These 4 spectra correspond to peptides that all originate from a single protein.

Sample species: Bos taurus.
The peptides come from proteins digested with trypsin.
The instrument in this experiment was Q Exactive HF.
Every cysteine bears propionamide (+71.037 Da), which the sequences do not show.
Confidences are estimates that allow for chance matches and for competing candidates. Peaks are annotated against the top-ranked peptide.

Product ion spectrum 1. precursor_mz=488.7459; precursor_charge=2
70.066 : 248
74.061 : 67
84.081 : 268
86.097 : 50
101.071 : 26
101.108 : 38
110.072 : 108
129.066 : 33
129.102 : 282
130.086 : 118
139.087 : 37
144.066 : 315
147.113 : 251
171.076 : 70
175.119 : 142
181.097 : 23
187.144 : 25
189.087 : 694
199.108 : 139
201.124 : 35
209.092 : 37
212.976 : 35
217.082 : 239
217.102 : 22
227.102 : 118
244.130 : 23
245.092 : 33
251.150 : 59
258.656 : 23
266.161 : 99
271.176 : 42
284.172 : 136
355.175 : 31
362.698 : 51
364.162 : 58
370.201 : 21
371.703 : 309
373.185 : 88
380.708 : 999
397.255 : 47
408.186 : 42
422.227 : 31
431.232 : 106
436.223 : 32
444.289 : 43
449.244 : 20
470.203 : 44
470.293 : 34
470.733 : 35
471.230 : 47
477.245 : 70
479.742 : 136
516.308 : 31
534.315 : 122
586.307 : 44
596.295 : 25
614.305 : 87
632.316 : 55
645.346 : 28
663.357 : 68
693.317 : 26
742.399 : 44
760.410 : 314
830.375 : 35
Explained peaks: 147.113 (y1); 284.172 (y2); 397.255 (y3); 534.315 (y4); 663.357 (y5); 760.410 (y6); 380.708 (y6^2); 431.232 (y7^2); 217.082 (b2); 693.317 (b6); 830.375 (b7); 129.102 (y1-H2O); 130.086 (y1-NH3); 266.161 (y2-H2O); 645.346 (y5-H2O); 742.399 (y6-H2O); 371.703 (y6-H2O^2); 422.227 (y7-H2O^2); 189.087 (a2); 479.742 (parent-H2O^2); 181.097 (int TP-H2O); 199.108 (int TP); 209.092 (int PE-H2O); 227.102 (int PE); 251.150 (int HL); 364.162 (int PEH); 477.245 (int PEHL); 614.305 (int PEHLH); 70.066 (P immonium); 74.061 (T immonium); 84.081 (K-NH3 immonium); 86.097 (L/I immonium); 101.108 (K immonium); 110.072 (H immonium)
Leading candidate: DTPEHLHK 99%

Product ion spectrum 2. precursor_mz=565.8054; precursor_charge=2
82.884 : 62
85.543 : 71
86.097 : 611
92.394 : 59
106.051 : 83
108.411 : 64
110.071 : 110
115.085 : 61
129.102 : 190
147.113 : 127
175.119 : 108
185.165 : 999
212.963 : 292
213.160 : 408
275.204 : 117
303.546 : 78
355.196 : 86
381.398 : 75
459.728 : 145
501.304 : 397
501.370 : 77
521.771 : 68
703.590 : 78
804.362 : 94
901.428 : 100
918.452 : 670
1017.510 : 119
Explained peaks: 147.113 (y1); 275.204 (y2); 501.304 (y4); 918.452 (y8); 459.728 (y8^2); 1017.510 (y9); 213.160 (b2); 129.102 (y1-H2O); 901.428 (y8-NH3); 185.165 (a2); 355.196 (int PEK); 86.097 (L/I immonium)
Leading candidate: IVSNTDPEKK 99%

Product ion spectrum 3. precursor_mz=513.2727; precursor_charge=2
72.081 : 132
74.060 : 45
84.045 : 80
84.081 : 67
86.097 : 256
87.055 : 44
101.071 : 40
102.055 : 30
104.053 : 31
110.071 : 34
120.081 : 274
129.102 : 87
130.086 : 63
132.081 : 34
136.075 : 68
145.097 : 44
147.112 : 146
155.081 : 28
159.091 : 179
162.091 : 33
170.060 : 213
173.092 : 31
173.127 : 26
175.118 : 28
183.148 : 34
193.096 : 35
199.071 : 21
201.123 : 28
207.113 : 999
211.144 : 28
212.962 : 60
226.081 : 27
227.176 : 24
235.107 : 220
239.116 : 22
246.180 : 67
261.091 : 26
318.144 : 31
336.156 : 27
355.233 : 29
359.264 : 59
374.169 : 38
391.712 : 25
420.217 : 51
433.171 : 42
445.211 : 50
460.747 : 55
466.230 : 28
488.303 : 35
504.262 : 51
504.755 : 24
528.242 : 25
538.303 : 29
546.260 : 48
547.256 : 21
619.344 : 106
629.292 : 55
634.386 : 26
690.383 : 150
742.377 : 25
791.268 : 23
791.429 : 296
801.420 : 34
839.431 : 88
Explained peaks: 147.112 (y1); 246.180 (y2); 359.264 (y3); 488.303 (y4); 619.344 (y5); 690.383 (y6); 791.429 (y7); 235.107 (b2); 336.156 (b3); 129.102 (y1-H2O); 130.086 (y1-NH3); 460.747 (y8-H2O^2); 318.144 (b3-H2O); 207.113 (a2); 504.262 (parent-H2O^2); 504.755 (parent-NH3^2); 145.097 (int TA-CO); 155.081 (int TA-H2O); 173.092 (int TA); 261.091 (int ME); 433.171 (int TAME); 445.211 (int AMEL); 72.081 (V immonium); 74.060 (T immonium); 84.045 (E-H2O immonium); 84.081 (K-NH3 immonium); 86.097 (L/I immonium); 102.055 (E immonium); 104.053 (M immonium); 120.081 (F immonium)
Leading candidate: SFTAMELVK 99%
Likely interfering peptide: WPLYMSTK [z=2] - 466.230 (y4); 629.292 (y5); 742.377 (y6); 839.431 (y7)

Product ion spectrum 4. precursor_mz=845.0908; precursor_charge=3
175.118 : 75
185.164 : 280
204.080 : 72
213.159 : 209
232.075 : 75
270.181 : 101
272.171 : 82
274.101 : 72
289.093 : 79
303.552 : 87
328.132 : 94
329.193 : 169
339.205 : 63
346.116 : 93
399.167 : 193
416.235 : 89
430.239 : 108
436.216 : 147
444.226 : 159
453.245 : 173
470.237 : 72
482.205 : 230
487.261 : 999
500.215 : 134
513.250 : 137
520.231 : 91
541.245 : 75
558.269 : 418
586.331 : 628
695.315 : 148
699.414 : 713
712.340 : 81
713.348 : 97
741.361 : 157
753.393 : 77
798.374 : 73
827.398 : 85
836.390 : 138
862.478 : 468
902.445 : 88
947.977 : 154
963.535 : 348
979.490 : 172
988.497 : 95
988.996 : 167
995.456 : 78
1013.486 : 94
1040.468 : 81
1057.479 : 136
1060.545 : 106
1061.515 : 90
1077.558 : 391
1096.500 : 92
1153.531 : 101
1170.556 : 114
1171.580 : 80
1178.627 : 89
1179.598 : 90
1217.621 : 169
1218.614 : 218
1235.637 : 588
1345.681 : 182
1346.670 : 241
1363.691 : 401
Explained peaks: 175.118 (y1); 272.171 (y2); 329.193 (y3); 430.239 (y4); 487.261 (y5); 586.331 (y6); 699.414 (y7); 862.478 (y8); 1077.558 (y10); 1235.637 (y12); 1363.691 (y13); 988.497 (y19^2); 213.159 (b2); 270.181 (b3); 444.226 (b4); 558.269 (b5); 712.340 (b7); 1057.479 (b10); 1170.556 (b11); 470.237 (y5-NH3); 1060.545 (y10-NH3); 1217.621 (y12-H2O); 1218.614 (y12-NH3); 1345.681 (y13-H2O); 1346.670 (y13-NH3); 902.445 (y17-H2O^2); 979.490 (y19-H2O^2); 541.245 (b5-NH3); 695.315 (b7-NH3); 1153.531 (b11-NH3); 185.164 (a2); 416.235 (a4); 204.080 (int GC-CO); 232.075 (int GC); 346.116 (int GCN); 399.167 (int PGPM(ox)); 500.215 (int PGPM(ox)T); 988.996 (y19^2+i)
Leading candidate: VLGCNPGPM(ox)TLQGTNTYLVGTGPR 99%

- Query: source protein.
  Endoribonuclease LACTB2 (LACTB2, Q1LZ83).

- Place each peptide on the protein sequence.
  VLGCNPGPMTLQGTNTYLVGTGPR (18-41), SFTAMELVK (235-243), DTPEHLHK (248-255), IVSNTDPEKK (274-283).

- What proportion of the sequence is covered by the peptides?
  51 of its 288 residues (18%).